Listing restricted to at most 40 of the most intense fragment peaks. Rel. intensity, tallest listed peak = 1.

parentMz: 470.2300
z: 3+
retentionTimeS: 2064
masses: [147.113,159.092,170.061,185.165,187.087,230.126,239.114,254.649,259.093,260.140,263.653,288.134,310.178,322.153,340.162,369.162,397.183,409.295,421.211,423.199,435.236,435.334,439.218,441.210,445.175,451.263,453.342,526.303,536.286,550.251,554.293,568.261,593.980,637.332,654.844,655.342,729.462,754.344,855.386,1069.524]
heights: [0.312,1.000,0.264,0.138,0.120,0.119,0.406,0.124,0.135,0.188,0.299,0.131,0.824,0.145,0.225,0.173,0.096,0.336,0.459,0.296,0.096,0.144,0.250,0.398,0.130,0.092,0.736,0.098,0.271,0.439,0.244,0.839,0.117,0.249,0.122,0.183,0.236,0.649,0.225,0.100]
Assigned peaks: 159.092 -> immonium W, 568.261 -> y4, 310.178 -> y2, 754.344 -> y5, 421.211 -> b7^2, 550.251 -> b9^2, 239.114 -> int TH, 441.210 -> b4, 147.113 -> y1, 423.199 -> b4-H2O, 536.286 -> b5-H2O, 439.218 -> y3, 637.332 -> b6-H2O, 554.293 -> b5, 855.386 -> y6, 340.162 -> b3, 260.140 -> int TW-CO, 655.342 -> b6, 369.162 -> y5-NH3^2, 322.153 -> b3-H2O, 259.093 -> int EE, 288.134 -> int TW, 445.175 -> int WEE, 1069.524 -> y8, 526.303 -> a5
Leading candidate: TTHTITWEEYK
Probability correct: 90%
Alternative assignments: TTHTLTWEEYK [10%]
Modified residues: none; Matched intensity: 73%; Bond coverage: 8 of 10; Neutral mass: 1407.668 Da; Order taken from the database: T1-H3

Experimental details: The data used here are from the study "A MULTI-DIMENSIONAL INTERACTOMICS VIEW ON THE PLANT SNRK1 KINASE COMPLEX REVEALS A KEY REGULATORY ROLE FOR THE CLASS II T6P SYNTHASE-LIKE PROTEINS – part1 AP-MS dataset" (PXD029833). Sample from Arabidopsis thaliana. Proteolysis: trypsin.